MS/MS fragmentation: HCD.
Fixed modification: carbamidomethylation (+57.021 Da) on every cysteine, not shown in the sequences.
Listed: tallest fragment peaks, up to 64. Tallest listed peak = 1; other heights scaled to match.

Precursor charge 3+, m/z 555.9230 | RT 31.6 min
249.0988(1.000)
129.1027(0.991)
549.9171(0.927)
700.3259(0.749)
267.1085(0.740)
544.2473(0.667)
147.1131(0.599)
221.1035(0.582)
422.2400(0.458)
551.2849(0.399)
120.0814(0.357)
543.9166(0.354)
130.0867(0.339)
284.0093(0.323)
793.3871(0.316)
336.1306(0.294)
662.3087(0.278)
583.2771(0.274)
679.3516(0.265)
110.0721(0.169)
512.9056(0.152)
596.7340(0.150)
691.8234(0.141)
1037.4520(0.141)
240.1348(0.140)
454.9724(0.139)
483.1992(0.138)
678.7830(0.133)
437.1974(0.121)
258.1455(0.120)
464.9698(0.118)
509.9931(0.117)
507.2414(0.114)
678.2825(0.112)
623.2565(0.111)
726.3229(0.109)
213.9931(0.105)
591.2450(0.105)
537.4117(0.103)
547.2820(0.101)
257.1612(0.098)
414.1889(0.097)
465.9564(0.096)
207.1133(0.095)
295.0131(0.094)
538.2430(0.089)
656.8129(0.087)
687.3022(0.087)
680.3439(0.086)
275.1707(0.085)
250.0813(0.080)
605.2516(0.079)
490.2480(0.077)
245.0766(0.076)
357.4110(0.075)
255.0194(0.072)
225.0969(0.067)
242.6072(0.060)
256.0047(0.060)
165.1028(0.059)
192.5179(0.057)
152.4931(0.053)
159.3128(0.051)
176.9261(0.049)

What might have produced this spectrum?
EHSFKDENQEFQK
Estimated confidence: 99%
Other possibilities: none found

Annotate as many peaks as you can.
b(2)-H2O 249.10, y(1)-H2O 129.10, parent-H2O³⁺ 549.92, y(11)²⁺ 700.33, b(2) 267.11, y(1) 147.11, y(3) 422.24, y(4) 551.28, Imm-F 120.08, y(1)-NH3 130.09, y(6) 793.39, b(3)-H2O 336.13, y(5)-NH3 662.31, y(9)²⁺ 583.28, y(5) 679.35, Imm-H 110.07, y(12)³⁺ 512.91, y(11)-NH3²⁺ 691.82, y(8) 1037.45, b(4)-H2O 483.20, b(7)²⁺ 437.20, y(2)-NH3 258.15, b(6)-H2O 726.32, y(2)-H2O 257.16, y(10)²⁺ 656.81, b(11)-H2O²⁺ 687.30, y(2) 275.17, internal DE 245.08, internal HS 225.10